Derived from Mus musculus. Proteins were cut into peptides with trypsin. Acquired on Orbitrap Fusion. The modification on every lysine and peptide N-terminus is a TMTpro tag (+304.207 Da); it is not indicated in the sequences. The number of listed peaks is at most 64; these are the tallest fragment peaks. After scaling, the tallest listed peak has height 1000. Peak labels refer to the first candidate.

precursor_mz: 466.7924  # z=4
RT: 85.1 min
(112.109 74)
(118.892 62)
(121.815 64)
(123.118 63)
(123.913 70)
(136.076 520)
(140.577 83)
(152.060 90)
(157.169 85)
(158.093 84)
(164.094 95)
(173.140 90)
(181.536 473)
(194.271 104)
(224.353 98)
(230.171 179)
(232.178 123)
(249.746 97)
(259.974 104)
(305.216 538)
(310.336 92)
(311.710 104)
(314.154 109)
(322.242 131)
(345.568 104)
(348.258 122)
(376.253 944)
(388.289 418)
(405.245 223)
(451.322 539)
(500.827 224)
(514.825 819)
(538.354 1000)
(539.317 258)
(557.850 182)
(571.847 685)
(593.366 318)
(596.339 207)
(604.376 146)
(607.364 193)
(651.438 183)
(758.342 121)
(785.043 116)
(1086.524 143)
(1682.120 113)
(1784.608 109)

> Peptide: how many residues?
Residues: 9.

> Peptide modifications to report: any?
No, nothing to report.

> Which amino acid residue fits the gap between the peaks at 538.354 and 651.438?
Gap of 113.084 observed, consistent with residue mass 113.084 for leucine or isoleucine (L/I).

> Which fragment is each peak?
136.08 = Imm-Y, 305.22 = whole tag, 348.26 = a(1), 376.25 = b(1), 451.32 = y(1), 514.83 = b(4)^2+, 538.35 = y(2), 539.32 = b(2), 571.85 = b(5)^2+, 596.34 = b(3), 604.38 = internal GKN, 607.36 = b(6)^2+, 651.44 = y(3)

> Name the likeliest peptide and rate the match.
AYGKNALSK
Confidence: 99%

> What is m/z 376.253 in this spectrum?
The peak at m/z 376.253 belongs to b(1), i.e. the first residue (A), charge 1+.

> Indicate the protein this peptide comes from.
Methylglutaconyl-CoA hydratase, mitochondrial (Auh, Q9JLZ3), residues 72 to 80.

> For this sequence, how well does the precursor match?
The computed m/z is 466.7923; the error is therefore +0.3 ppm.